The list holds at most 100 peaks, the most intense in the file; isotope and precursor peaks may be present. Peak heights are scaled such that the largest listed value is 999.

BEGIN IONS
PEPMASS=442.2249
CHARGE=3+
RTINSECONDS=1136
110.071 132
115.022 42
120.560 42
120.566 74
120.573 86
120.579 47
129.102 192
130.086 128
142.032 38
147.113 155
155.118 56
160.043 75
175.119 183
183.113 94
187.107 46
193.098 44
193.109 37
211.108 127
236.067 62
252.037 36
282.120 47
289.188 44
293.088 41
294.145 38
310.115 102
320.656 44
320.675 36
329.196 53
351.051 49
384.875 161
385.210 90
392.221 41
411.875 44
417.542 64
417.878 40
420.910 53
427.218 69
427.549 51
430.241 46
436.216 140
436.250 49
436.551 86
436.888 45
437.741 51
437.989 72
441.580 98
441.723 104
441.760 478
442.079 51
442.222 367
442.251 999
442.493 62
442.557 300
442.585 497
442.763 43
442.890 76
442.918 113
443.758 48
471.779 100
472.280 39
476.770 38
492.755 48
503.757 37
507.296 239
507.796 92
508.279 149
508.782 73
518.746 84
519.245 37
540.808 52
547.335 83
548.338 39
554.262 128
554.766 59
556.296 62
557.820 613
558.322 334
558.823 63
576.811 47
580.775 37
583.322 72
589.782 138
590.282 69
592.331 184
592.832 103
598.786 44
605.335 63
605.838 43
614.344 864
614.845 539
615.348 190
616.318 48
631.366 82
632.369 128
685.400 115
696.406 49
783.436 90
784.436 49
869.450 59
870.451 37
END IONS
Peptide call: [Carbamidomethyl]-DHEVNIRDAAK
Match probability: 50%
Alternative assignments: D[Carbamidomethyl]HEVNIRDAAK (confidence 30%); DH[Carbamidomethyl]EVNIRDAAK (confidence 10%)
Protein's organism: Caenorhabditis elegans
Measured neutral mass: 1323.653 Da
Explained peaks (best match): immonium H at 110.071, y1-H2O at 129.102, y1-NH3 at 130.086, y1 at 147.113, a2 at 282.120, y3 at 289.188, b2 at 310.115, y10^3+ at 384.875, y10^3+ M+1 at 385.210, p^3+ at 442.222, p^3+ M+1 at 442.557, p^3+ M+2 at 442.890, y9^2+ at 508.279, y9^2+ M+1 at 508.782, b8^2+ at 518.746, b8^2+ M+1 at 519.245, b9^2+ at 554.262, b9^2+ M+1 at 554.766, y10^2+ at 576.811, b10-H2O^2+ at 580.775, b10^2+ at 589.782, b10^2+ M+1 at 590.282

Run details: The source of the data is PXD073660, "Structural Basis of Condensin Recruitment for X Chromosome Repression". Organism: Caenorhabditis elegans. Recorded for this sample: treatment: BS3 cross-linking; dose: 0.5 mM BS3; extract: in-gel trypsin digest of cross-linked bands. enzyme=trypsin. The mass spectrometer used for acquisition was Orbitrap Ascend.